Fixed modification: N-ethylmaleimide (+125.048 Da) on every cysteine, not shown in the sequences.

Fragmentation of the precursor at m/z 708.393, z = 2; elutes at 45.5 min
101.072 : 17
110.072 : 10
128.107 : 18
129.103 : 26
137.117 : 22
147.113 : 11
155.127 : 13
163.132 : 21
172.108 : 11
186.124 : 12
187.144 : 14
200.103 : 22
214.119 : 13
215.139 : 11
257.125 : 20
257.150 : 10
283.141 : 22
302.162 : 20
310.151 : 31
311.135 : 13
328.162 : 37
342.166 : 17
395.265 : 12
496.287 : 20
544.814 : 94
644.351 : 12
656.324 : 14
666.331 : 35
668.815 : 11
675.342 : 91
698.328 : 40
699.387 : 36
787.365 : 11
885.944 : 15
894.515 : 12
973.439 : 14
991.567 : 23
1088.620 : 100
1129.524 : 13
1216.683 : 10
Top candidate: QAGAPPPTAATLANK[+8.0142]
Assignment confidence: 0.99
Modified residues: a heavy SILAC label on K15; Matched intensity: 53%; Bond coverage: 6 of 14; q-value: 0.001; Protein: SD09427p (U4-U6-60K, Q9VVI0); Residues: 82-96; Species: Drosophila melanogaster; Order not shown by the fragments: Q1-A2, P7-N14
Fragment assignments: 155.127 -> y1+, 894.515 -> y9+, 991.567 -> y10+, 496.287 -> y10++, 1088.620 -> y11+, 544.814 -> y11++, 1216.683 -> y13+, 200.103 -> b2+, 257.125 -> b3+, 328.162 -> b4+, 137.117 -> y1-H2O+, 310.151 -> b4-H2O+, 311.135 -> b4-NH3+, 101.072 -> a1+, 172.108 -> a2+, 699.387 -> precursor-H2O++, 187.144 -> TL-CO internal, 215.139 -> TL internal

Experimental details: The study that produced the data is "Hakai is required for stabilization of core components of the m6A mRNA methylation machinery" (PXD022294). Source species: Drosophila melanogaster. The sample: strain: S2R+; material: cells; silac mix: Hakai knockdown (heavy) vs lacZ control knockdown (light), forward. Proteins were digested with trypsin. The measurements used Q Exactive Plus as the mass spectrometer and HCD for fragmentation.